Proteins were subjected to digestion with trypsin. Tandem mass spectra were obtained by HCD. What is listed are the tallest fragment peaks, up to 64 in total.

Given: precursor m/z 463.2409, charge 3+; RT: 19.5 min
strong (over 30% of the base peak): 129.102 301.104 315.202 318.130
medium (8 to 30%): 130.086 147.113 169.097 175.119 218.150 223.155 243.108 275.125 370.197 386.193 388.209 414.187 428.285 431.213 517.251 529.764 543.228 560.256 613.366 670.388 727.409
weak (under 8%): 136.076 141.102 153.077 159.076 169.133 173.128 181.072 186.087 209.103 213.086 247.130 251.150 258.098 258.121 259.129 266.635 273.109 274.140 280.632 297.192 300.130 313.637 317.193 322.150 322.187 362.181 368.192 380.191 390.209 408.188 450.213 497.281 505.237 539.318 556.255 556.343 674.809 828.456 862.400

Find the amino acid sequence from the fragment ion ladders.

Given a precursor m/z of 463.2409 and a charge of 3+, the neutral mass equals 1386.701 Da.

From a start of water plus a proton (19.018), the y ions read from the C-terminal end:
y1 147.113: +128.095 = K
y2 218.150: +71.037 = A
y3 315.202: +97.052 = P
y4 428.285: +113.083 = L/I
y5 556.343: +128.058 = Q
y6 613.366: +57.023 = G
y7 670.388: +57.022 = G
y8 727.409: +57.021 = G
y9 828.456: +101.047 = T
Last y ion to MH+: 559.25 = an unread stretch

The b series is read from the N-terminus and starts from a proton (1.007):
b1 181.072: +180.065 = H with the terminal +43.01
b2 318.130: +137.058 = H
b3 431.213: +113.083 = L/I
b4 560.256: +129.043 = E

The matched sequence, (carb)-HHIETGGGQLPAK, has a theoretical mass of 1386.700 Da. The steps do not tell L from I, so the letters chosen there are not shown by the ladders.

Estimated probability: 0.99
Peaks accounted for:
  147.113 y1
  218.150 y2
  315.202 y3
  428.285 y4
  556.343 y5
  613.366 y6
  670.388 y7
  727.409 y8
  828.456 y9
  181.072 b1
  318.130 b2
  431.213 b3
  560.256 b4
  280.632 b4++
  129.102 y1-H2O
  130.086 y1-NH3
  297.192 y3-H2O
  539.318 y5-NH3
  322.150 b5-H2O++
  153.077 a1
  141.102 int PA-CO
  159.076 int TG
  169.097 int PA
  186.087 int GQ
  223.155 int HI-CO
  243.108 int GGQ
  251.150 int HI
  300.130 int GGGQ
  362.181 int HIE-H2O
  380.191 int HIE